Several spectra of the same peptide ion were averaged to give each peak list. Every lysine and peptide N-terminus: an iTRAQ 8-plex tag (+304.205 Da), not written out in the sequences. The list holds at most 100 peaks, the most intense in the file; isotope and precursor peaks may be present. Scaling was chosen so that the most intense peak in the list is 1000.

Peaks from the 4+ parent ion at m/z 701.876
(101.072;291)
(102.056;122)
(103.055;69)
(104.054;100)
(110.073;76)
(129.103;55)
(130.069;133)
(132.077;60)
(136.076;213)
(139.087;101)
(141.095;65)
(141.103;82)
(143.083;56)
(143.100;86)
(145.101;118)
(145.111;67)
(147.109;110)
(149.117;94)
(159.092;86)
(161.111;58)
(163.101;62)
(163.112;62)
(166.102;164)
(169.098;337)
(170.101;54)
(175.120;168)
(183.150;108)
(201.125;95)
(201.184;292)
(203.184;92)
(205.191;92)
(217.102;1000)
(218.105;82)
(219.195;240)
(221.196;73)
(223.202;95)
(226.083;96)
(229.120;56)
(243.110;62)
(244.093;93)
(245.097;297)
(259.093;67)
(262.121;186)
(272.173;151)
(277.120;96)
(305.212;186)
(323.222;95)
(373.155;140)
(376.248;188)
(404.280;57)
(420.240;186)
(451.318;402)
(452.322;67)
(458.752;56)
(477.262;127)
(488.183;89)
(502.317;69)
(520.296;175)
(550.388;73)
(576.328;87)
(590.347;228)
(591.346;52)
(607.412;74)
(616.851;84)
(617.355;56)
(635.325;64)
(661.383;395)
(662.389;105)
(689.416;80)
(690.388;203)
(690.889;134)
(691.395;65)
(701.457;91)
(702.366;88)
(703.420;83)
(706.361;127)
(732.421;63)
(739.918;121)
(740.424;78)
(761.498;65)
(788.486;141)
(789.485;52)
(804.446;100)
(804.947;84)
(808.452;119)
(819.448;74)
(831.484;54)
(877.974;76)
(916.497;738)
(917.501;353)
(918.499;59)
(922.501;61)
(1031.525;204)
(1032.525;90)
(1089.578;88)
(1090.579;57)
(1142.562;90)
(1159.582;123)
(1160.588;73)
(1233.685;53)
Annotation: b4 at 661.383, imm. Q at 101.072, b3 at 590.347, y9^2+ at 690.388, b1 at 420.240, tag ion at 305.212, y1 at 175.120, y2 at 272.173, y9^2+ isotope at 690.889, b2 at 477.262, imm. E at 102.056, y10^2+ at 739.918, b5 at 808.452, b4 isotope at 662.389, y11^2+ at 804.446, y11^2+ isotope at 804.947, y8^2+ at 616.851, y10^2+ isotope at 740.424, y12^2+ at 877.974, y6^2+ at 502.317, y9^2+ 2nd isotope at 691.395, y4 at 761.498, b6 at 922.501, y8^2+ isotope at 617.355, b3 isotope at 591.346
Proposed peptides:
1) N[Deamidated]GLAFNQFEVFNDELGKPR (prob. 99%)
Modified residues: deamidation on N1; Molecular formula: C113[13C]14H194N32[15N]2O37; Explained intensity: 25%; Source protein: Holo-[acyl-carrier-protein] synthase (acpS, P24224); Position in protein: 70-88; Species: Escherichia coli; Order not shown by the fragments: N12-D13, E14-L15, G16-K17

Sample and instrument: The sample analysed here came from Escherichia coli. Fragment ions were generated by HCD.